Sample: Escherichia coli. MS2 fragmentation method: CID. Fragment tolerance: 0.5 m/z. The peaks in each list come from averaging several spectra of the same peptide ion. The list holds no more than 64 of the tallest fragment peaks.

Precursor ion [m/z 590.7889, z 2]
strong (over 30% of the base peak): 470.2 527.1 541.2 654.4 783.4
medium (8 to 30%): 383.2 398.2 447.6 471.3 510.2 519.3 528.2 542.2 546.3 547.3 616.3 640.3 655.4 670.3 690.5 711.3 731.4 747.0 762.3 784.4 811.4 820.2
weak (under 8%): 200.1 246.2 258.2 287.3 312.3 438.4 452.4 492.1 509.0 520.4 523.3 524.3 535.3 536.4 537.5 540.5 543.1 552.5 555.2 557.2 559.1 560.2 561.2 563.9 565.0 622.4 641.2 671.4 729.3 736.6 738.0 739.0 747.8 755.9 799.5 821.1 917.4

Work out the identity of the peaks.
[(246.2, "y2 +AR"), (383.2, "y3 +H"), (470.2, "y4 +S"), (541.2, "y5 +A"), (654.4, "y6 +L"), (783.4, "y7 +E"), (535.3, "y10^2+ +SAQ"), (398.2, "b4"), (527.1, "b5 +E"), (640.3, "b6 +L"), (711.3, "b7 +A"), (523.3, "y5-18"), (510.2, "b5-17"), (917.4, "b9-18"), (471.3, "y4 iso1"), (528.2, "b5 iso1"), (542.2, "y5 iso1"), (641.2, "b6 iso1"), (655.4, "y6 iso1"), (784.4, "y7 iso1")]

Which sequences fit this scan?
Q[Gln->pyro-Glu]SAQELASHAR (confidence 99%)

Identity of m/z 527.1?
At m/z 527.1: b5, corresponding to the first 5 residues (QSAQE), charge 1+.

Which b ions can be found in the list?
b4, b5, b6 and b7.

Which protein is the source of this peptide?
Glutathione-regulated potassium-efflux system ancillary protein KefG (kefG, P0A756), residues 159 to 169.

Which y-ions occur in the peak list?
y2, y3, y4, y5, y6, y7 and y10.